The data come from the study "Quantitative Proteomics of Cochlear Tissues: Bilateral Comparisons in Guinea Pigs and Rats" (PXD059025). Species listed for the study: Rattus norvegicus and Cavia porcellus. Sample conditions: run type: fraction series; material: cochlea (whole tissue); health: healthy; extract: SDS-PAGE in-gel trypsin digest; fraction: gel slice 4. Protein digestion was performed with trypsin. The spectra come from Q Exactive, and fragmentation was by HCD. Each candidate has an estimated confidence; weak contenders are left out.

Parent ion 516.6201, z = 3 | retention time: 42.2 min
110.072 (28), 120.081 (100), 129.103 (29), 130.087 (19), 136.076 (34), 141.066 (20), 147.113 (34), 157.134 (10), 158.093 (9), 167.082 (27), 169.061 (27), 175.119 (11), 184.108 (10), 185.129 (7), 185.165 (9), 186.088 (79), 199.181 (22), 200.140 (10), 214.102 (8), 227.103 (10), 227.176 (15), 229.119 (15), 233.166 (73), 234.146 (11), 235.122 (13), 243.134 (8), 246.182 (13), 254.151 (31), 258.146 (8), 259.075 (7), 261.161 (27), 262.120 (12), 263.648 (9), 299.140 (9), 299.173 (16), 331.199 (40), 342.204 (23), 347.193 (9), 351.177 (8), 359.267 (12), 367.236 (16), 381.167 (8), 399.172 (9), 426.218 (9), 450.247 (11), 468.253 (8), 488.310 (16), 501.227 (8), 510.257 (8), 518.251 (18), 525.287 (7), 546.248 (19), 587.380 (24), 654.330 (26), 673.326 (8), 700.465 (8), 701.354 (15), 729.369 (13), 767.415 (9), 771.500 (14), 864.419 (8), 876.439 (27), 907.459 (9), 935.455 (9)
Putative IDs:
#1 ANLLFIFNFHPSK (0.99)
Modified residues: none
Formula: C76H110N18O17
Calculated monoisotopic mass: 1546.8296 Da
Matched intensity: 40%
Protein match: 1,4-alpha-glucan-branching enzyme (GBE1, H0V7G5)
Measured neutral mass: 1546.838 Da
Stretches of unproven order: A1-N2, L4-I6, N8-H10
What each peak is:
y1 +K	147.113
y2 +S	234.146
y3 +P	331.199
y6 +NFH	729.369
y7 +F	876.439
b2 +AN	186.088
b3 +L	299.173
y1-H2O	129.103
y1-NH3	130.087
y4-H2O	450.247
b2-NH3	169.061
a2	158.093
FNFH internal	546.248
Imm-H	110.072
Imm-F	120.081
Looks chimeric with: QMALVELVK [z=2] - y2 246.182, y3 359.267, y4 488.310, y5 587.380, y6 700.465, y7 771.500